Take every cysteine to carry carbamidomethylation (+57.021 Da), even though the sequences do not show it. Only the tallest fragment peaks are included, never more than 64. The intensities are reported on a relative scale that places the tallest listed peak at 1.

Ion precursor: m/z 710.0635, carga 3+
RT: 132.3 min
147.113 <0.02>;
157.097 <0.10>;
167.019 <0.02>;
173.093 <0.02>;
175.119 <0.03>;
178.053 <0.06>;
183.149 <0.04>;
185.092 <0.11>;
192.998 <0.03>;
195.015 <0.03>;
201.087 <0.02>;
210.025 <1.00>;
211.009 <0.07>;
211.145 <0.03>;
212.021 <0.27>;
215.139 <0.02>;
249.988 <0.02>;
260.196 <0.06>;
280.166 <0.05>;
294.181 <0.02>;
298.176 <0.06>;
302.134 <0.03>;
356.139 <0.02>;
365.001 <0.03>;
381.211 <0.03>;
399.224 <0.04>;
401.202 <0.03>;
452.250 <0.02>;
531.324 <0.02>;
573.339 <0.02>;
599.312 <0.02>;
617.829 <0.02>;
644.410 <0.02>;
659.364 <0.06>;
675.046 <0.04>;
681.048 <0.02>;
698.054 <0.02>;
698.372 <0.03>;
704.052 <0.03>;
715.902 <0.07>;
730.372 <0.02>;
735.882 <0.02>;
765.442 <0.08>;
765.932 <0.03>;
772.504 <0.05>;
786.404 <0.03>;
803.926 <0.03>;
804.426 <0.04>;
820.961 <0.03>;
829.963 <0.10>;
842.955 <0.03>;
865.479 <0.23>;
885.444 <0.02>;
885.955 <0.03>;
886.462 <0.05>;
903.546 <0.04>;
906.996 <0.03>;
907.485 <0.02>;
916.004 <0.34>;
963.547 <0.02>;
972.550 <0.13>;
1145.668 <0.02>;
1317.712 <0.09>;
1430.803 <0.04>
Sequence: SPLTAEVLGDELMKIRDIK
P(correct): 0.99
Chemical formula: C93H162N24O30S
Calculated mass: 2127.1609 Da
Precursor mass error: +3.6 ppm
Share of listed intensity explained: 52%
Cleavages seen: 15 of 18
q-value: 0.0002
Observed mass: 2127.169 Da
Residues whose order the peaks leave open: G9-D10, E11-L12, R16-D17
Ions assigned:
| m/z | ion |
|---|---|
| 147.113 | y1 |
| 157.097 | a2 |
| 173.093 | int TA |
| 183.149 | int PL-CO |
| 185.092 | b2 |
| 201.087 | int AE |
| 211.145 | int PL |
| 215.139 | int LT |
| 260.196 | y2 |
| 280.166 | b3-H2O |
| 298.176 | b3 |
| 302.134 | int TAE |
| 381.211 | b4-H2O |
| 399.224 | b4 |
| 401.202 | int TAEV |
| 452.250 | b5-H2O |
| 531.324 | y4 |
| 573.339 | y9++ |
| 644.410 | y5 |
| 659.364 | y11++ |
| 681.048 | y18+++ |
| 698.372 | b7 |
| 704.052 | p-H2O+++ |
| 715.902 | y12++ |
| 765.442 | y13++ |
| 772.504 | y6 |
| 820.961 | y14-H2O++ |
| 829.963 | y14++ |
| 865.479 | y15++ |
| 903.546 | y7 |
| 906.996 | y16-H2O++ |
| 907.485 | y16-NH3++ |
| 916.004 | y16++ |
| 963.547 | y17-H2O++ |
| 972.550 | y17++ |
| 1145.668 | y9 |
| 1317.712 | y11 |
| 1430.803 | y12 |

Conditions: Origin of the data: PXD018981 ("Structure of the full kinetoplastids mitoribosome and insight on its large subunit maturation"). Species listed for the study: Leishmania tarentolae and Trypanosoma cruzi cruzi. Protease for the digest: trypsin. Source instrument: Q Exactive.